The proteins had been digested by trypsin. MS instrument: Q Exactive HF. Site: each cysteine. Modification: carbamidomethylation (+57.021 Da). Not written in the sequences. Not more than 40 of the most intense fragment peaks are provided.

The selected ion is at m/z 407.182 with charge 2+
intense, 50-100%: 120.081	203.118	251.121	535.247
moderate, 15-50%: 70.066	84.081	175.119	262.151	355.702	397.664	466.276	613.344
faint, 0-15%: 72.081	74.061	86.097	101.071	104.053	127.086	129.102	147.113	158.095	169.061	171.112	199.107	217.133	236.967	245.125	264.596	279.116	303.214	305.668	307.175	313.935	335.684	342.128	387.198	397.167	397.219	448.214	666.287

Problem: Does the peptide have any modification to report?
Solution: No.

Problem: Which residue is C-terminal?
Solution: Arginine, written R.

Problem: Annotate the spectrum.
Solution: y1 = 175.12; y2 = 262.15; y4 = 448.21; y5 = 535.25; y6 = 666.29; b2 = 279.12; y1-NH3 = 158.10; y2-NH3 = 245.13; a2 = 251.12; Imm-M = 104.05; Imm-F = 120.08

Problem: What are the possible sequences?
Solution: FMSGESR
Estimated probability: 0.99

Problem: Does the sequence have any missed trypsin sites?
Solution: The peptide contains none.

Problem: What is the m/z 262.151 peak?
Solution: For m/z 262.151, the assignment is y2: the last 2 residues (SR), charge 1+.